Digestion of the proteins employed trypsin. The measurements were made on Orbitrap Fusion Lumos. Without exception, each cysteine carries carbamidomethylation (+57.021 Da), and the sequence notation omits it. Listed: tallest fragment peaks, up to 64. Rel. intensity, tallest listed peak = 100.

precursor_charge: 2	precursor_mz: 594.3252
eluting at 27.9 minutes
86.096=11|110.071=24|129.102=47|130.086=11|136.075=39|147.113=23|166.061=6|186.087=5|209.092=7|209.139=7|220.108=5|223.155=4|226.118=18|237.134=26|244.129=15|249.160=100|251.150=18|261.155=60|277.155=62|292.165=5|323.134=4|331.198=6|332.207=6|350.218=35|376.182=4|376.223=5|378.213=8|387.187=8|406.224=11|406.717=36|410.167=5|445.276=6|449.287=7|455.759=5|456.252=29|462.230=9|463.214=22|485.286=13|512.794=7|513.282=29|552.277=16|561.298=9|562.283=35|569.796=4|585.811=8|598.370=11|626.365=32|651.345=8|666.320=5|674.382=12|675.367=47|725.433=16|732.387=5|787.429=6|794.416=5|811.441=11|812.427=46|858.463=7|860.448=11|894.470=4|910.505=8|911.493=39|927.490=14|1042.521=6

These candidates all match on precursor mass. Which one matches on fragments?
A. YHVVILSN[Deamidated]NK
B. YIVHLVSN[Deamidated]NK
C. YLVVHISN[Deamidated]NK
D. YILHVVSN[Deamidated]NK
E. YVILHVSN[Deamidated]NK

Pick B, YIVHLVSN[Deamidated]NK.

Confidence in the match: secure, 99%
Labelled peaks: 147.113 -> y1, 261.155 -> y2, 376.182 -> y3, 463.214 -> y4, 562.283 -> y5, 675.367 -> y6, 812.427 -> y7, 406.717 -> y7^2+, 911.493 -> y8, 456.252 -> y8^2+, 512.794 -> y9^2+, 277.155 -> b2, 376.223 -> b3, 513.282 -> b4, 626.365 -> b5, 725.433 -> b6, 927.490 -> b8, 129.102 -> y1-H2O, 130.086 -> y1-NH3, 244.129 -> y2-NH3, 794.416 -> y7-H2O, 894.470 -> y8-NH3, 249.160 -> a2, 485.286 -> a4, 598.370 -> a5, 585.811 -> p-NH3^2+, 209.139 -> internal-VH-CO, 223.155 -> internal-HL-CO, 237.134 -> internal-VH, 251.150 -> internal-HL, 350.218 -> internal-IVH, 449.287 -> internal-VHLV, 86.096 -> imm. L/I, 110.071 -> imm. H, 136.075 -> imm. Y